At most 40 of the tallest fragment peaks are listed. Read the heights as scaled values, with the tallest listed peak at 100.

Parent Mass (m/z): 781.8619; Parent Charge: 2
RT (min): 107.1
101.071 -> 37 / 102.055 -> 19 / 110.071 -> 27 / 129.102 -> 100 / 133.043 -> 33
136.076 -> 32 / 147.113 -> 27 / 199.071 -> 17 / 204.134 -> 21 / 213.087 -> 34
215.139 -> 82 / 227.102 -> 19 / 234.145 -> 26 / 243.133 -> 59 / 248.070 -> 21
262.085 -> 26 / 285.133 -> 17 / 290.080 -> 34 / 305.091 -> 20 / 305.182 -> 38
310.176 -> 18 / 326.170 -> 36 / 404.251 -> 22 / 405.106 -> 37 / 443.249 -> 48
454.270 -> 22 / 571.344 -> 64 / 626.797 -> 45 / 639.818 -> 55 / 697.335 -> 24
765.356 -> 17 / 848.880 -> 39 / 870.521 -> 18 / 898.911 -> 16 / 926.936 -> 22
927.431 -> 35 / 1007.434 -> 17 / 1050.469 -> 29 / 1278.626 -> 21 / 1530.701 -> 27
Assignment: C[Carbamidomethyl]EDC[Carbamidomethyl]QSLVKPDIV
ID confidence: 90%
Lower-ranked matches: none in contention
PTMs: carbamidomethylation on C1 and carbamidomethylation on C4
Monoisotopic mass: 1561.7116 Da
Precursor error: -1.5 ppm
Share of listed intensity explained: 24%
Protein's organism: Homo sapiens
Measured neutral mass: 1561.709 Da
Order taken from the database: C1-E2, C4-Q5, S6-V8, P10-V13
Fragment annotation:
101.071 -> 37 <imm Q> / 102.055 -> 19 <imm E> / 110.071 -> 27 <n/a> / 129.102 -> 100 <n/a> / 133.043 -> 33 <a1>
136.076 -> 32 <n/a> / 147.113 -> 27 <n/a> / 199.071 -> 17 <n/a> / 204.134 -> 21 <n/a> / 213.087 -> 34 <n/a>
215.139 -> 82 <n/a> / 227.102 -> 19 <n/a> / 234.145 -> 26 <n/a> / 243.133 -> 59 <n/a> / 248.070 -> 21 <n/a>
262.085 -> 26 <a2> / 285.133 -> 17 <n/a> / 290.080 -> 34 <b2> / 305.091 -> 20 <n/a> / 305.182 -> 38 <n/a>
310.176 -> 18 <n/a> / 326.170 -> 36 <n/a> / 404.251 -> 22 <n/a> / 405.106 -> 37 <b3> / 443.249 -> 48 <y4>
454.270 -> 22 <n/a> / 571.344 -> 64 <y5> / 626.797 -> 45 <n/a> / 639.818 -> 55 <n/a> / 697.335 -> 24 <n/a>
765.356 -> 17 <n/a> / 848.880 -> 39 <n/a> / 870.521 -> 18 <y8> / 898.911 -> 16 <n/a> / 926.936 -> 22 <n/a>
927.431 -> 35 <n/a> / 1007.434 -> 17 <n/a> / 1050.469 -> 29 <n/a> / 1278.626 -> 21 <n/a> / 1530.701 -> 27 <n/a>

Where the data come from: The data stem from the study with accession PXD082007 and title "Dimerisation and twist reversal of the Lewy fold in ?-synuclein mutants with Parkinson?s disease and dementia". Sample source (organism): Homo sapiens. The sample: material: brain; extract: sarkosyl-insoluble fraction; method: label-free LC-MS/MS, Q Exactive Plus. Peptides were generated by digestion with trypsin. Which fragmentation method? HCD.